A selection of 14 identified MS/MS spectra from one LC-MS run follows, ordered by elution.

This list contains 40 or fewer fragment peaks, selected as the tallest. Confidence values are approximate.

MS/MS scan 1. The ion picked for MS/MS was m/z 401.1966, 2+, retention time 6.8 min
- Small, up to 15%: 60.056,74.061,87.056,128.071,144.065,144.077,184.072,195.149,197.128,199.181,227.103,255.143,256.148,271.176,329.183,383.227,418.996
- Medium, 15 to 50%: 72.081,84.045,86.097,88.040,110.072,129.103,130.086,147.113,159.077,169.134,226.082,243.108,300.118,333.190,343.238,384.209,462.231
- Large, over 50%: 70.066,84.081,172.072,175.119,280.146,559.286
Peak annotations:
175.119	y1 +R
333.190	y3 +AS
462.231	y4 +E
559.286	y5 +P
280.146	y5^2+
172.072	b2 +NG
243.108	b3 +A
226.082	b3-NH3
87.056	a1
144.077	a2
159.077	internal AS
227.103	internal PE
70.066	immonium P
84.045	immonium E-H2O
Proposed peptides:
#1 NGAPEASR (99%)
Theoretical neutral mass: 800.3777 Da | Intensity explained: 50% | Cleavages seen: 5 of 7 | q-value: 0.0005 | Taxon: Caenorhabditis elegans | Measured neutral mass: 800.379 Da

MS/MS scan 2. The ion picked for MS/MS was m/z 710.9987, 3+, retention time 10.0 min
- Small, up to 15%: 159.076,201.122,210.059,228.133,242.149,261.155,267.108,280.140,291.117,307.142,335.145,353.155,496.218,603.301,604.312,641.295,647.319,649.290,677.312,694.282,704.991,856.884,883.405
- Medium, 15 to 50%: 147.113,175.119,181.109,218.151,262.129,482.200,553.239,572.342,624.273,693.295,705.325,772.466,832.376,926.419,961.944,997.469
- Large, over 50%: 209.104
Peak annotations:
147.113	y1 +K
218.151	y2 +A
604.312	y6
832.376	y16^2+
926.419	y18^2+ +ST
961.944	y19^2+ +A
997.469	y20^2+ +A
209.104	b2 +HA
280.140	b3 +A
856.884	b17^2+
201.122	y2-NH3
262.129	b3-H2O
181.109	a2
704.991	precursor-H2O^3+
705.325	precursor-NH3^3+
159.076	internal AS
Proposed peptides:
#1 HAASTGQSASETRENANSNAK (90%)
Theoretical neutral mass: 2129.9686 Da | Intensity explained: 55% | Cleavages seen: 8 of 20 | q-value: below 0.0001 | Taxon: Caenorhabditis elegans | Measured neutral mass: 2129.974 Da

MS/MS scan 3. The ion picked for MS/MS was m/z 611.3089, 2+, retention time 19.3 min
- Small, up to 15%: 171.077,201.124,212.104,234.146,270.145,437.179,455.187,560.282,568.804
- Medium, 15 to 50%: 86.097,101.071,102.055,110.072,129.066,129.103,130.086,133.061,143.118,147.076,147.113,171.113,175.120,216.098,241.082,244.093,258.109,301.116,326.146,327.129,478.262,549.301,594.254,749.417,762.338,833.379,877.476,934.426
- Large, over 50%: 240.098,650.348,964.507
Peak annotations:
175.120	y1 +R
478.262	y4 +TTT
549.301	y5 +A
650.348	y6 +T
749.417	y7 +V
877.476	y8 +Q
964.507	y9 +S
258.109	b2 +EQ
240.098	b2-H2O
241.082	b2-NH3
327.129	b3-H2O
455.187	b4-H2O
102.055	a1
201.124	internal VT
216.098	internal QS
101.071	immonium Q
Proposed peptides:
#1 EQSQVTATTTR (99%)
Theoretical neutral mass: 1220.5997 Da | Intensity explained: 52% | Cleavages seen: 7 of 10 | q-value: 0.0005 | Taxon: Caenorhabditis elegans | Measured neutral mass: 1220.603 Da

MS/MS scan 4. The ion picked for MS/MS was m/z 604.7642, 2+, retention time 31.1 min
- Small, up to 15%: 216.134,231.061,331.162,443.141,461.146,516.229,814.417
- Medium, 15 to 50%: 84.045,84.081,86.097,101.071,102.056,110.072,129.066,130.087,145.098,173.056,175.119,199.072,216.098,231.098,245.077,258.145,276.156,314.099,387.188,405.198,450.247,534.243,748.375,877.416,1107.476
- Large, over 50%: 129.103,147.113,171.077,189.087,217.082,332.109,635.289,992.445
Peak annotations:
147.113	y1 +K
276.156	y2 +E
405.198	y3 +E
534.243	y4 +E
635.289	y5 +T
748.375	y6 +L
877.416	y7 +E
992.445	y8 +D
1107.476	y9 +D
217.082	b2 +TD
332.109	b3 +D
129.103	y1-H2O
130.087	y1-NH3
258.145	y2-H2O
387.188	y3-H2O
516.229	y4-H2O
199.072	b2-H2O
314.099	b3-H2O
443.141	b4-H2O
189.087	a2
231.061	internal DD
231.098	internal TE
245.077	internal DE
84.045	immonium E-H2O
84.081	immonium K-NH3
86.097	immonium L/I
102.056	immonium E
Proposed peptides:
#1 TDDELTEEEK (99%)
Theoretical neutral mass: 1207.5092 Da | Intensity explained: 76% | Cleavages seen: 9 of 9 | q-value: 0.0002 | Taxon: Caenorhabditis elegans | Measured neutral mass: 1207.514 Da

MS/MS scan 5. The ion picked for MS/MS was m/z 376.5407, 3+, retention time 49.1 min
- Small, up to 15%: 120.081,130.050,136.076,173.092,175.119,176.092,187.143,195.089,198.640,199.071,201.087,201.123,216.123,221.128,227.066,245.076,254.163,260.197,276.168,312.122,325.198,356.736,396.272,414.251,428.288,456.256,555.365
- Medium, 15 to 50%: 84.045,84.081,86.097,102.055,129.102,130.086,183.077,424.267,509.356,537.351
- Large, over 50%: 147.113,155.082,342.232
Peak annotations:
147.113	y1 +K
260.197	y2 +L
342.232	y6^2+
201.087	b2 +EA
129.102	y1-H2O
130.086	y1-NH3
183.077	b2-H2O
312.122	b3-H2O
102.055	a1
173.092	a2
227.066	internal ED-H2O
245.076	internal ED
254.163	internal PR
325.198	internal PRA
424.267	internal PRAV
537.351	internal PRAVL
84.045	immonium E-H2O
84.081	immonium K-NH3
86.097	immonium L/I
Proposed peptides:
#1 EAEDPRAVLK (90%)
Theoretical neutral mass: 1126.5982 Da | Intensity explained: 71% | Cleavages seen: 4 of 9 | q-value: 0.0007 | Taxon: Caenorhabditis elegans | Measured neutral mass: 1126.600 Da

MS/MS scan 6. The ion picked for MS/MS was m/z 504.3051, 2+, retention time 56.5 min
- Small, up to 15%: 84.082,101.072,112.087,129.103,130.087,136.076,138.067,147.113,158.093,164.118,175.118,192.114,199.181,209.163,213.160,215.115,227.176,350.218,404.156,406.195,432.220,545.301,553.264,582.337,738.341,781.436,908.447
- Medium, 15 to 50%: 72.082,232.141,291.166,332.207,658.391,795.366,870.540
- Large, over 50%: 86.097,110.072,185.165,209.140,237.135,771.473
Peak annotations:
175.118	y1 +R
232.141	y2 +G
432.220	y4 +AE
545.301	y5 +L
658.391	y6 +L
771.473	y7 +I
870.540	y8 +V
237.135	b2 +HV
350.218	b3 +I
158.093	y1-NH3
215.115	y2-NH3
332.207	b3-H2O
209.140	a2
185.165	internal VI-CO
199.181	internal IL-CO
213.160	internal VI
227.176	internal IL
72.082	immonium V
86.097	immonium L/I
110.072	immonium H
112.087	immonium R-NH3
Proposed peptides:
#1 HVILLAEGR (99%)
Theoretical neutral mass: 1006.5924 Da | Intensity explained: 79% | Cleavages seen: 7 of 8 | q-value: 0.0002 | Taxon: Caenorhabditis elegans | Measured neutral mass: 1006.596 Da

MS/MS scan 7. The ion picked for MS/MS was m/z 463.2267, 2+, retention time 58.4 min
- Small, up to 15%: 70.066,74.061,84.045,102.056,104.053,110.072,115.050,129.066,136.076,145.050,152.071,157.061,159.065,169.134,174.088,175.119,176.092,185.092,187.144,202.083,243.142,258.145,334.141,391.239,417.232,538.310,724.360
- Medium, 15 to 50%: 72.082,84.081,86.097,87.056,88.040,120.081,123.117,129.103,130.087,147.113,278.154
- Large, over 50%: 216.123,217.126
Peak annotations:
147.113	y1 +K
278.154	y2 +M
391.239	y3 +L
538.310	y4 +F
202.083	b2 +NS
129.103	y1-H2O
130.087	y1-NH3
87.056	a1
174.088	a2
334.141	internal GEF
84.045	immonium E-H2O
84.081	immonium K-NH3
86.097	immonium L/I
102.056	immonium E
104.053	immonium M
120.081	immonium F
Proposed peptides:
#1 NSGEFLMK (99%)
Theoretical neutral mass: 924.4375 Da | Intensity explained: 43% | Cleavages seen: 5 of 7 | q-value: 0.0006 | Taxon: Caenorhabditis elegans | Measured neutral mass: 924.439 Da

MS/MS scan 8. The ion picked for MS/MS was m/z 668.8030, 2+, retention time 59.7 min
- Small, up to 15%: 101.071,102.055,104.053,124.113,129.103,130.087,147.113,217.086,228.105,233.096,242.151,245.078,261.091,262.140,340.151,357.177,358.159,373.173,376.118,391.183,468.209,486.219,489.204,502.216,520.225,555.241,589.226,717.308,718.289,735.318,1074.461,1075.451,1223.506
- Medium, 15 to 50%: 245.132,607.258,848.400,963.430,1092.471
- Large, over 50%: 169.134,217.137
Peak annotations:
147.113	y1 +K
262.140	y2 +D
391.183	y3 +E
520.225	y4 +E
607.258	y5 +S
735.318	y6 +Q
848.400	y7 +L
963.430	y8 +D
1092.471	y9 +E
1223.506	y10 +M
245.132	b2 +LM
489.204	b4 +ED
129.103	y1-H2O
130.087	y1-NH3
373.173	y3-H2O
502.216	y4-H2O
717.308	y6-H2O
718.289	y6-NH3
1074.461	y9-H2O
217.137	a2
233.096	internal ME-CO
242.151	internal LQ
245.078	internal ED
261.091	internal ME
340.151	internal EDL-H2O
357.177	internal DLQ
358.159	internal EDL
376.118	internal MED
486.219	internal EDLQ
101.071	immonium Q
102.055	immonium E
104.053	immonium M
Proposed peptides:
#1 LMEDLQSEEDK (99%)
Theoretical neutral mass: 1335.5864 Da | Intensity explained: 76% | Cleavages seen: 10 of 10 | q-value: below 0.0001 | Taxon: Caenorhabditis elegans | Measured neutral mass: 1335.591 Da

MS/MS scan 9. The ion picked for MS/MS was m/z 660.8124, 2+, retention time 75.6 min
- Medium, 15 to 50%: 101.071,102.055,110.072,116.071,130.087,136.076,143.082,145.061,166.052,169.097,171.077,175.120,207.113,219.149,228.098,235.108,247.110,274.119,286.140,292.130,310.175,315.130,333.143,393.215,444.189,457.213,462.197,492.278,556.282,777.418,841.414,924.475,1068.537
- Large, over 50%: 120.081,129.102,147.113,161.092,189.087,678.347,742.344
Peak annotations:
147.113	y1 +K
310.175	y2 +Y
457.213	y3 +M[+15.9949]
556.282	y4 +V
742.344	y6 +GE
841.414	y7 +V
189.087	b2 +TS
333.143	b4 +GS
129.102	y1-H2O
130.087	y1-NH3
393.215	y3-CH4SO
678.347	y6-CH4SO
777.418	y7-CH4SO
1068.537	y10-CH4SO
171.077	b2-H2O
228.098	b3-H2O
315.130	b4-H2O
462.197	b5-H2O
161.092	a2
145.061	internal SG
207.113	internal SF-CO
235.108	internal SF
247.110	internal VM[+15.9949]
274.119	internal GSF-H2O
286.140	internal VGE
292.130	internal GSF
102.055	immonium E
120.081	immonium F
136.076	immonium Y
Proposed peptides:
#1 TSGSFVGEVM[+15.9949]YK (99%)
Theoretical neutral mass: 1319.6068 Da | Intensity explained: 83% | Cleavages seen: 8 of 11 | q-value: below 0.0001 | Taxon: Caenorhabditis elegans | Measured neutral mass: 1319.610 Da

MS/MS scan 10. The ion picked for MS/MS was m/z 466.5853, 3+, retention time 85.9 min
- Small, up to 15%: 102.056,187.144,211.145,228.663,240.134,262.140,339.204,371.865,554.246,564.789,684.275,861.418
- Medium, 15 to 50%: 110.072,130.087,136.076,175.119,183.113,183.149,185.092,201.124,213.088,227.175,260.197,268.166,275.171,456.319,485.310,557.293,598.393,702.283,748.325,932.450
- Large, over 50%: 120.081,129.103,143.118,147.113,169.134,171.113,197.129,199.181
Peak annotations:
147.113	y1 +K
262.140	y2 +D
554.246	y4 +YE
748.325	y6 +GH
861.418	y7 +L
932.450	y8 +A
564.789	y10^2+ +PV
171.113	b2 +VA
129.103	y1-H2O
130.087	y1-NH3
143.118	a2
268.166	internal AVP
102.056	immonium E
110.072	immonium H
136.076	immonium Y
Proposed peptides:
#1 VAVPVALGHYEDK (99%)
Theoretical neutral mass: 1396.7351 Da | Intensity explained: 39% | Cleavages seen: 8 of 12 | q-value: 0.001 | Taxon: Caenorhabditis elegans | Measured neutral mass: 1396.734 Da

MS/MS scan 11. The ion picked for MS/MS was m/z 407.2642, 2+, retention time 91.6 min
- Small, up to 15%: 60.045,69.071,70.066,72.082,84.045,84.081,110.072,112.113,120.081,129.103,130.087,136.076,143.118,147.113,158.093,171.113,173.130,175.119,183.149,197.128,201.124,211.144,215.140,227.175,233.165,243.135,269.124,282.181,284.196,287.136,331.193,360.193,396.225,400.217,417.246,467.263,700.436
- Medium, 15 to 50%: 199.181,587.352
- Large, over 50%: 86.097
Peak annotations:
175.119	y1 +R
417.246	y3 +LE
587.352	y5 +GL
700.436	y6 +I
227.175	b2 +II
284.196	b3 +G
158.093	y1-NH3
287.136	y2-NH3
400.217	y3-NH3
199.181	a2
143.118	internal IG-CO
171.113	internal IG
215.140	internal LE-CO
243.135	internal LE
84.045	immonium E-H2O
86.097	immonium L/I
Proposed peptides:
#1 IIGLLER (95%)
Theoretical neutral mass: 812.5120 Da | Intensity explained: 68% | Cleavages seen: 5 of 6 | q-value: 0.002 | Measured neutral mass: 812.514 Da

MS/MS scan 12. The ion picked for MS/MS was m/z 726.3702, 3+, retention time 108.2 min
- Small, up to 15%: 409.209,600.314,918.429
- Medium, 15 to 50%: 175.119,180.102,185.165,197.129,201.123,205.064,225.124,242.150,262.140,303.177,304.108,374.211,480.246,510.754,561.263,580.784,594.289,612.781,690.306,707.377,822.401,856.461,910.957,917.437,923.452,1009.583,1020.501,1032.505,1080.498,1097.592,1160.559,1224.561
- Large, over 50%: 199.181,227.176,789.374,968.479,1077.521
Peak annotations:
175.119	y1 +R
303.177	y2 +Q
561.263	y4 +EE
690.306	y5 +E
789.374	y6 +V
917.437	y7 +Q
1080.498	y8 +Y
910.957	y14^2+
968.479	y15^2+ +D
1032.505	y16^2+ +Q
242.150	b2 +LQ
856.461	b7
1097.592	b9 +LQ
225.124	b2-NH3
Proposed peptides:
#1 LQDTIRELQYQVEEEQR (99%)
Theoretical neutral mass: 2176.0760 Da | Intensity explained: 34% | Cleavages seen: 11 of 16 | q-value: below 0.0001 | Taxon: Caenorhabditis elegans | Measured neutral mass: 2176.089 Da

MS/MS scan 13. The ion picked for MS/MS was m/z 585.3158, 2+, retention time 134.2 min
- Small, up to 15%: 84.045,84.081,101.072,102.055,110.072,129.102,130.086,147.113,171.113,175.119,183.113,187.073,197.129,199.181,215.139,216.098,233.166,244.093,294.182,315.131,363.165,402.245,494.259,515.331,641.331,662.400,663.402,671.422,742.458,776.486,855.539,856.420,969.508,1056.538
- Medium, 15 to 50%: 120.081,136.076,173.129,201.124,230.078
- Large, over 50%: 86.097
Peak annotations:
147.113	y1 +K
294.182	y2 +F
494.259	y4 +AE
641.331	y5 +F
856.420	y7 +SQ
969.508	y8 +L
1056.538	y9 +S
201.124	b2 +LS
129.102	y1-H2O
130.086	y1-NH3
183.113	b2-H2O
173.129	a2
216.098	internal SQ
363.165	internal SQF
84.045	immonium E-H2O
84.081	immonium K-NH3
86.097	immonium L/I
101.072	immonium Q
102.055	immonium E
120.081	immonium F
Proposed peptides:
#1 LSLSQFAEFK (99%)
Theoretical neutral mass: 1168.6128 Da | Intensity explained: 61% | Cleavages seen: 7 of 9 | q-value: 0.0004 | Taxon: Caenorhabditis elegans | Measured neutral mass: 1168.617 Da

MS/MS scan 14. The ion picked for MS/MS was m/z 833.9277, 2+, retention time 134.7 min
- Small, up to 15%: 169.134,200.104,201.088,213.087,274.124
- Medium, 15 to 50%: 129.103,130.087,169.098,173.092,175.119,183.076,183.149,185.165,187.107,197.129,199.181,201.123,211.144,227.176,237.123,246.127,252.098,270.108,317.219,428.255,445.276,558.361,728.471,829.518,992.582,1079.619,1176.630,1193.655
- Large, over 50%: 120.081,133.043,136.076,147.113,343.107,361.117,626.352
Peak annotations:
147.113	y1 +K
317.219	y3 +GL
445.276	y4 +Q
558.361	y5 +I
728.471	y7 +GI
829.518	y8 +T
992.582	y9 +Y
1079.619	y10 +S
1193.655	y11 +N
201.088	b2 +EA
361.117	b3 +C[+57.0215]
129.103	y1-H2O
130.087	y1-NH3
428.255	y4-NH3
1176.630	y11-NH3
183.076	b2-H2O
343.107	b3-H2O
173.092	a2
199.181	internal II-CO
227.176	internal II
246.127	internal C[+57.0215]L-CO
274.124	internal C[+57.0215]L
133.043	immonium C(cam)
136.076	immonium Y
Proposed peptides:
#1 EAC[+57.0215]LNSYTGIIQGLK (99%)
Theoretical neutral mass: 1665.8396 Da | Intensity explained: 71% | Cleavages seen: 11 of 14 | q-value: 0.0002 | Taxon: Caenorhabditis elegans | Measured neutral mass: 1665.841 Da

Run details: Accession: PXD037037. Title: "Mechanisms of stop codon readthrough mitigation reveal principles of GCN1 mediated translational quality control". Organisms in this study: Caenorhabditis elegans and Homo sapiens. Protein digestion was performed with trypsin. Measured on Q Exactive HF (HCD).